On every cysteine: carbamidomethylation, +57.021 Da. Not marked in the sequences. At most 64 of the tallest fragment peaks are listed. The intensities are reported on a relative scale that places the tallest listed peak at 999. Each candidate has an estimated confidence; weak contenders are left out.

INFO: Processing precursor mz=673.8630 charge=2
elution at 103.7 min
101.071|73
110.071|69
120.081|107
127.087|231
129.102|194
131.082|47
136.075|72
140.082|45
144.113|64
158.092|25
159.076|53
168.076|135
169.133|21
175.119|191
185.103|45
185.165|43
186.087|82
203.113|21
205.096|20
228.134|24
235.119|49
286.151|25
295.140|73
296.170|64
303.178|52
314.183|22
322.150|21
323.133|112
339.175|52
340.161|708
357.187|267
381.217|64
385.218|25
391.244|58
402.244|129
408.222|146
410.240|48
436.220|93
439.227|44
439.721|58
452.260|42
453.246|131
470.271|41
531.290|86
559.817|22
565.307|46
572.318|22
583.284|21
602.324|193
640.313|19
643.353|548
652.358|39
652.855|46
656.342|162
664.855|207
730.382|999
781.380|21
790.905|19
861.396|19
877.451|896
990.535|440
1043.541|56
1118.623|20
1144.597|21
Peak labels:
* 175.119 = y1
* 303.178 = y2
* 402.244 = y3
* 531.290 = y4
* 602.324 = y5
* 730.382 = y7
* 877.451 = y8
* 439.227 = y8²⁺
* 990.535 = y9
* 1118.623 = y10
* 559.817 = y10²⁺
* 357.187 = b3
* 470.271 = b4
* 158.092 = y1-NH3
* 286.151 = y2-NH3
* 385.218 = y3-NH3
* 339.175 = b3-H2O
* 340.161 = b3-NH3
* 452.260 = b4-H2O
* 453.246 = b4-NH3
* 664.855 = precursor-H2O²⁺
* 205.096 = int FG
* 228.134 = int VQ
* 101.071 = Q immonium
* 120.081 = F immonium
Assignment: [Carbamyl]-QGKLFGAAEVQR - confident, 99%
Chemical formula: C58H95N19O18
Precursor error: +0.9 ppm
Backbone bonds with an ion: 9 of 11
From protein: Spectrin alpha chain, non-erythrocytic 1 (SPTAN1, Q13813)
Species: Homo sapiens
Observed mass: 1345.711 Da
Order not shown by the fragments: Q1-G2, G6-A7

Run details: The sample was taken from Homo sapiens. Conditions of this sample: strain: LoVo. Digest: trypsin. Dissociation method: HCD.